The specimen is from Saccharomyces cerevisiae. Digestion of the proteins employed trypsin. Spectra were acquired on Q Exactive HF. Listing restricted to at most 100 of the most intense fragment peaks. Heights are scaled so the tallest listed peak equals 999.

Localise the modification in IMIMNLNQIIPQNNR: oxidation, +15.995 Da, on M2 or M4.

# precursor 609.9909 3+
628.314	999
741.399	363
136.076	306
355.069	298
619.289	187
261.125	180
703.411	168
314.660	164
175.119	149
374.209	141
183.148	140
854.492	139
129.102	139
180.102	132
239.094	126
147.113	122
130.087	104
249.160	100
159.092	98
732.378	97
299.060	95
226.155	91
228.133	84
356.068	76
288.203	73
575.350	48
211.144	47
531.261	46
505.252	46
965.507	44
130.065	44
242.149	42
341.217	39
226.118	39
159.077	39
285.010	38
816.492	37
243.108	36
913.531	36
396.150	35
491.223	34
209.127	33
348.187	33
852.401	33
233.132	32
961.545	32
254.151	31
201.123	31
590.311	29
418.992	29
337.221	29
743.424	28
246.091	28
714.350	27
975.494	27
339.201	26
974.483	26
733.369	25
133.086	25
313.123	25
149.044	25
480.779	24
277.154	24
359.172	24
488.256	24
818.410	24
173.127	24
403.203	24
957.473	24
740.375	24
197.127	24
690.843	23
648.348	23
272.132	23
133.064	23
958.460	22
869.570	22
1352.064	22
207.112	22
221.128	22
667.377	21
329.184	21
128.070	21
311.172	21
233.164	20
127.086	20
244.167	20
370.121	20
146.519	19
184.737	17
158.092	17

The modification resides on M2; written in full, IM[Oxidation]IMNLNQIIPQNNR. ion(s): b2 at 261.125 and b3 at 374.209 | fits: M2 | does not fit: M4.

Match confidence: confident
Fragment ions:
  175.119 y1 +R
  403.203 y3 +NN
  531.261 y4 +Q
  628.314 y5 +P
  314.660 y5^2
  741.399 y6 +I
  854.492 y7 +I
  261.125 b2 +IM[Oxidation]
  374.209 b3 +I
  505.252 b4 +M
  619.289 b5 +N
  732.378 b6 +L
  974.483 b8 +NQ
  158.092 y1-NH3
  272.132 y2-NH3
  965.507 y8-NH3
  197.127 b2-CH4SO
  233.132 a2
  183.148 IP-CO internal
  211.144 IP internal
  226.118 PQ internal
  228.133 NL internal
  242.149 QI internal
  243.108 NQ internal
  246.091 MN internal
  339.201 IPQ internal
  359.172 IMN internal
  975.494 b8 13C